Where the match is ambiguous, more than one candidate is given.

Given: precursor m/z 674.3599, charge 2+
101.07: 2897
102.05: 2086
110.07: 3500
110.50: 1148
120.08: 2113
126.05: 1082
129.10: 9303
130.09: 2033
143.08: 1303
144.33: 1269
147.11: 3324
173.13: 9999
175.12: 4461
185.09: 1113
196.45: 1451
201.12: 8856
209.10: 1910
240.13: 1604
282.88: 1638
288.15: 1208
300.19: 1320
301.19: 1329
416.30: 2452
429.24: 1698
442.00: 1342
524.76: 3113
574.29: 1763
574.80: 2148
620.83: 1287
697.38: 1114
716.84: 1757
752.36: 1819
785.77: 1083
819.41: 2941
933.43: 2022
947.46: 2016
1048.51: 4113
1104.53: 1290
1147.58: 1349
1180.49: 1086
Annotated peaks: a2 173.13 | y1-H2O 129.10 | b2 201.12 | y8 1048.51 | y1 147.11 | y8++ 524.76 | y6 819.41 | Imm-Q 101.07 | y3 416.30 | y9++ isotope 574.80 | y1-NH3 130.09 | y7 947.46 | y9++ 574.29 | y9 1147.58 | b3 300.19
Best candidate: SLVTQC(cam)QDLRK
Conf.: 0.90
Could also be: -
Elemental formula: C55H98N18O19S; Theoretical neutral mass: 1346.6976 Da; Error: +5.6 ppm; Bond coverage: 6 of 10; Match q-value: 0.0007; Source protein: Rac/Cdc42 guanine nucleotide exchange factor 6 (ARHGEF6, A0A671V1Y2); Position in protein: 400-410; Taxon: Sparus aurata; Neutral mass: 1346.705 Da

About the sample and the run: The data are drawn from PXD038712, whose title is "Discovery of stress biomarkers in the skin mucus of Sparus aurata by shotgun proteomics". Material from Sparus aurata was analysed. The peptides result from digestion with trypsin. Data were collected on Q Exactive.